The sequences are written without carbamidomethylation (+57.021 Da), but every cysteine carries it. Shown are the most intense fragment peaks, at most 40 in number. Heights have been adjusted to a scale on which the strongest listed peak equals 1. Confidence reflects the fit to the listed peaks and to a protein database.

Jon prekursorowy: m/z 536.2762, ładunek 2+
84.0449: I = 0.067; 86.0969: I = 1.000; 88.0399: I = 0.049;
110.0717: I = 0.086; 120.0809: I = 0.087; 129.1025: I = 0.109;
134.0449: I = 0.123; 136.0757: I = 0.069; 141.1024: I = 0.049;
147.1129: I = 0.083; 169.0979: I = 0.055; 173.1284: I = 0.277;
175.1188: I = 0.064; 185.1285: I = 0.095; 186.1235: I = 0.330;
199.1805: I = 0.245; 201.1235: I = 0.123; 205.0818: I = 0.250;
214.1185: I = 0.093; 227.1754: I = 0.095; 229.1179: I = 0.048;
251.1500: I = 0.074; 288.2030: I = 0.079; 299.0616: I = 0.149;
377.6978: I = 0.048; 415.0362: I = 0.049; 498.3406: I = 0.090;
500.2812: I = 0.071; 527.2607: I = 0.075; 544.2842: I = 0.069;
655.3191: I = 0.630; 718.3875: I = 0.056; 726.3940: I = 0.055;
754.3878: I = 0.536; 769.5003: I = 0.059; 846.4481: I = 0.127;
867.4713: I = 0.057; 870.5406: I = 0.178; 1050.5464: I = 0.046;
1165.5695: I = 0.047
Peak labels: 134.0449 (y1 +D) | 205.0818 (y2 +A) | 251.1500 (b2 +HI) | 527.2607 (b4 +EF) | 655.3191 (b5 +Q) | 754.3878 (b6 +V) | 377.6978 (b6++) | 867.4713 (b7 +L) | 726.3940 (a6) | 185.1285 (LA internal) | 84.0449 (imm E-H2O) | 86.0969 (imm L/I) | 88.0399 (imm D) | 110.0717 (imm H) | 120.0809 (imm F)
Proposed peptide: HIEFQVLAD (almost certain, 99%)
PTMs: none; Calculated mass: 1070.5397 Da; Mass error: -1.7 ppm; Cleavages seen: 6 of 8; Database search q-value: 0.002; Neutral mass: 1070.538 Da; Specificity: one end was not made by the enzyme

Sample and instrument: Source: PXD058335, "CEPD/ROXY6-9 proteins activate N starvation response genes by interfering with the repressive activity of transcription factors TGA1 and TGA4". Species of origin: Arabidopsis thaliana. Recorded for this sample: strain: Col-0; material: root; treatment: biotin 150 µM, 1 h; extract: streptavidin pull-down of biotinylated proteins. Protein digestion was performed with trypsin. Note that the instrument was Q Exactive HF. Charge deconvolution was applied to those fragments whose charge was readable.